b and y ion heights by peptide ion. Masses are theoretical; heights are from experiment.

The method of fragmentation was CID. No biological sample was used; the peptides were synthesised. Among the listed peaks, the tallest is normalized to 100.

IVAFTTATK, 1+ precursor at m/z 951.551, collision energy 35
668.3614;100 y6
739.3985;74 y7
521.2930;60 y5
420.2453;40 y4
704.3978;22 b7
805.4454;22 b8
633.3607;9 b6
838.4669;7 y8
319.1976;6 y3
284.1969;5 b3
431.2653;5 b4
532.3130;5 b5

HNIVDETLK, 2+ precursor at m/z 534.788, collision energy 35
931.5095;100 y8
817.4666;87 y7
490.2871;56 y4
579.2885;55 b5
704.3825;52 y6
252.1091;47 b2
365.1932;21 b3
922.4629;20 b8
708.3311;18 b6
361.2445;17 y3
605.3141;15 y5
809.3788;12 b7
464.2616;8 b4
260.1969;4 y2
466.2584;1 y8^2+

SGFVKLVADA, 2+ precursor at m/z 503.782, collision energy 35
459.2582;100 b9^2+
731.4450;37 b7
802.4822;26 b8
431.7553;18 y8^2+
616.3665;17 y6
715.4349;16 y7
391.1976;13 b4
488.2715;12 y5
292.1292;11 b3
276.1190;10 y3
205.0819;9 y2
917.5091;8 b9
632.3766;5 b6
375.1874;4 y4
862.5033;3 y8
401.7447;2 b8^2+
519.2925;2 b5
366.2262;1 b7^2+

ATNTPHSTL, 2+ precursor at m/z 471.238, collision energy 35
769.3839;100 y7
554.2933;87 y5
385.1956;67 y7^2+
655.3409;51 y6
388.1827;50 b4
173.0921;30 b2
435.7194;27 y8^2+
810.3741;15 b8
405.6907;14 b8^2+
287.1350;7 b3
622.2944;7 b6
457.2405;6 y4
320.1816;3 y3
233.1496;2 y2
709.3264;2 b7
870.4316;2 y8

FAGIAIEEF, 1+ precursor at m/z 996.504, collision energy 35
831.4247;100 b8
702.3821;28 b7
573.3395;24 b6
460.2554;14 b5
849.4352;14 y8
778.3981;12 y7
537.2555;8 y4
608.2926;6 y5
389.2183;3 b4
424.1714;1 y3

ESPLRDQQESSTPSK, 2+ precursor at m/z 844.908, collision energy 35
780.3867;100 y14^2+
1358.6183;63 b12
331.1976;51 y3
826.4053;42 b7
736.8706;37 y13^2+
698.3468;30 b6
1083.5065;30 b9
606.3093;26 y6
991.4691;19 y9
954.4639;14 b8
1170.5386;14 b10
432.2453;9 y4
771.8552;9 b14^2+
1106.4960;9 y10
1257.5706;9 b11
583.3198;7 b5
679.8127;7 b12^2+
728.3392;7 b13^2+
735.3519;7 y7
519.2773;5 y5
1542.7030;5 b14

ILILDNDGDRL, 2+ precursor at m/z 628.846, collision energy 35
917.4323;100 y8
804.3483;85 y7
1030.5164;83 y9
515.7618;70 y9^2+
563.2986;54 b10^2+
227.1754;51 b2
340.2595;45 b3
689.3213;28 y6
460.2514;16 y4
453.3435;15 b4
568.3705;14 b5
572.3038;14 y10^2+
575.2784;12 y5
797.4404;7 b7
288.2030;5 y2
403.2299;3 y3
682.4134;3 b6
969.4888;3 b9
1143.6005;3 y10
459.2198;2 y8^2+
1125.5898;2 b10

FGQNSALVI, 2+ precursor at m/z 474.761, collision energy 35
817.4203;100 b8
718.3519;94 b7
231.1703;52 y2
447.1987;9 b4
344.2544;6 y3

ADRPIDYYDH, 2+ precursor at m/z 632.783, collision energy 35
1109.4899;100 b9
668.3362;93 b6
539.7513;67 y8^2+
597.2303;67 y4
994.4629;35 b8
922.3941;22 y7
271.1037;21 y2
831.3995;17 b7
343.1725;13 b3
434.1670;13 y3
461.7007;11 y7^2+
712.2573;10 y5
553.3093;9 b5
416.2034;5 b7^2+
555.2485;3 b9^2+
825.3414;3 y6
440.2252;2 b4
497.7351;2 b8^2+

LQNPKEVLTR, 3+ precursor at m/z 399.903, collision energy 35
478.7798;100 y8^2+
542.8091;42 y9^2+
421.7584;26 y7^2+
242.1499;23 b2
389.2507;23 y3
356.1928;20 b3
373.2320;13 y6^2+
617.3617;12 y5
488.3191;11 y4
276.1666;10 y2
291.1739;5 b5^2+
453.2456;4 b4
195.1290;3 y3^2+
461.7715;3 b8^2+
710.3832;3 b6
175.1190;2 y1
244.6632;2 y4^2+
581.3406;2 b5
309.1845;1 y5^2+
809.4516;1 b7